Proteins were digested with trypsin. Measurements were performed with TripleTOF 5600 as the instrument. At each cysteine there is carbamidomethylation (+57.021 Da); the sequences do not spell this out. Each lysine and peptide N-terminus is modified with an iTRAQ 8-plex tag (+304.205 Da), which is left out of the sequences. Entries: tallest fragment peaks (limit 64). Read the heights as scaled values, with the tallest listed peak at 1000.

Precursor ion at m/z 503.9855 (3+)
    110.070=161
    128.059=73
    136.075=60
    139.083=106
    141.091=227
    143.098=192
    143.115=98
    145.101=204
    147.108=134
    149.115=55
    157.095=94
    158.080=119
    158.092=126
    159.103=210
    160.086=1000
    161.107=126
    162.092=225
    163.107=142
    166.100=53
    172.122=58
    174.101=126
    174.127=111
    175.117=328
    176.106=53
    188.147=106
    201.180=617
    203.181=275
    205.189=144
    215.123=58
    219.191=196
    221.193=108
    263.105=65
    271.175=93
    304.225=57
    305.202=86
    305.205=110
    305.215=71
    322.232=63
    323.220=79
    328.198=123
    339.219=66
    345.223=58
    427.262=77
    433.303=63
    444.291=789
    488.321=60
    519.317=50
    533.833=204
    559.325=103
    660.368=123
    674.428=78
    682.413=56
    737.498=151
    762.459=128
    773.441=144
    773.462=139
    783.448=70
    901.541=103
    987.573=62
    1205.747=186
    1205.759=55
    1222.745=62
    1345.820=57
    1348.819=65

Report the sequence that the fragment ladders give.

Precursor record: m/z 503.9855 | charge 3+ | neutral mass 1508.935 Da.

y ladder (C-terminus first), start = water + proton (19.018):
y1 175.117: +156.099 = R
y3 345.223: +170.106 = a gap that fits A + V, or G + L/I (order open)
y4 444.291: +99.068 = V
y5 559.325: +115.034 = D
y6 660.368: +101.043 = T
y7 773.462: +113.094 = L/I
Mass difference, last y ion to MH+: 736.48 = K(+304.21) with the terminal +304.21

Reading, N- to C-terminus: KLTDV[gap 170.106]R (unresolved stretches are given as masses). Leu and Ile weigh the same, so both are written L.

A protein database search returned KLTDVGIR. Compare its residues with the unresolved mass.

GI accounts for the 170.106 gap (calc. 170.106).
Total: 1508.950 Da calculated, 1508.935 Da from the precursor.

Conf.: firm
Identified fragments: y1-NH3 = 158.092, y1 = 175.117, y2-NH3 = 271.175, y3-NH3 = 328.198, y3 = 345.223, y4-NH3 = 427.262, y4 = 444.291, b4++ = 533.833, y5 = 559.325, y6 = 660.368, y7 = 773.462, b6-NH3 = 1205.747, b6 = 1222.745